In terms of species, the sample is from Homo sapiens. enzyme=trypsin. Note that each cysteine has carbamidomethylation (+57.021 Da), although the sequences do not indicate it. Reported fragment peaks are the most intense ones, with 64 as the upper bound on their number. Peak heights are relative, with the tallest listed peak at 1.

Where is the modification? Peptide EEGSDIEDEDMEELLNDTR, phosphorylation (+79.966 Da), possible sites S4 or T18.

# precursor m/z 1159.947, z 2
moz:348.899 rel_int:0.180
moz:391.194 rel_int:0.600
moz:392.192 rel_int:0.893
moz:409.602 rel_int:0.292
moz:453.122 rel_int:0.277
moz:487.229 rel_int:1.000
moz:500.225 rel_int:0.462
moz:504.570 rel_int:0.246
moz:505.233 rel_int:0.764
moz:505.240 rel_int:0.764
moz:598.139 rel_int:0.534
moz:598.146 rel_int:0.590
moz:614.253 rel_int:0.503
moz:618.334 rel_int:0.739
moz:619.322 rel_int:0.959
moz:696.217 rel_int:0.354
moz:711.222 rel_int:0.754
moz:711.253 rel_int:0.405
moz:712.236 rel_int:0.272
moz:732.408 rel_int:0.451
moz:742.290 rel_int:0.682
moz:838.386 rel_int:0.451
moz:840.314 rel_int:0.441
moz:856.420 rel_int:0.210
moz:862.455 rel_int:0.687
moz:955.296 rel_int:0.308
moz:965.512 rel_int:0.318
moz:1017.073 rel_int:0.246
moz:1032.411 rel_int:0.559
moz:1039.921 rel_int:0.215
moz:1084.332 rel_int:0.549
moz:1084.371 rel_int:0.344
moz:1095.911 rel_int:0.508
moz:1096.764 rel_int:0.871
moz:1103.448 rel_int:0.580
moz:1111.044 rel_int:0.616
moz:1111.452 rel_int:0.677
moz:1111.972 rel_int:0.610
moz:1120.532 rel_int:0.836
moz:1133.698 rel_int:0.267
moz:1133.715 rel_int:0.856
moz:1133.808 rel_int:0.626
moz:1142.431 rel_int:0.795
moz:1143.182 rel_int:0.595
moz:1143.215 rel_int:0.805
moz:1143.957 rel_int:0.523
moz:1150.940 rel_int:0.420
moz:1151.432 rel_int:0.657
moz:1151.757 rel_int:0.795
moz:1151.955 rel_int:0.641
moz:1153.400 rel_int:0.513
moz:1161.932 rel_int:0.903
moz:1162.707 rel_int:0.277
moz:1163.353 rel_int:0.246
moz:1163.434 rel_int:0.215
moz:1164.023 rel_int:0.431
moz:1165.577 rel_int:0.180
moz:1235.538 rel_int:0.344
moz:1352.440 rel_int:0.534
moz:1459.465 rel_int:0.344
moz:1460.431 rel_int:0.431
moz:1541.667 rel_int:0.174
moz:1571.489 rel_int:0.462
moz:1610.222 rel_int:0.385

There is a fit between y4+ at 505.240, b6+ at 711.222 and y9+ at 1120.532 and S4, and none between y4+ at 505.240, b6+ at 711.222 and y9+ at 1120.532 and T18. The peptide is EEGS[+79.9663]DIEDEDMEELLNDTR; the site is S4.

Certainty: secure, 99%
Annotation:
391.194,y3+
487.229,y4-H2O+
505.240,y4+
598.139,b5+
711.222,b6+
742.290,b7-H3PO4+
955.296,b8+
1084.332,b9+
1120.532,y9+
1150.940,precursor-H2O++
1151.432,precursor-NH3++
1235.538,y10+
1459.465,b12+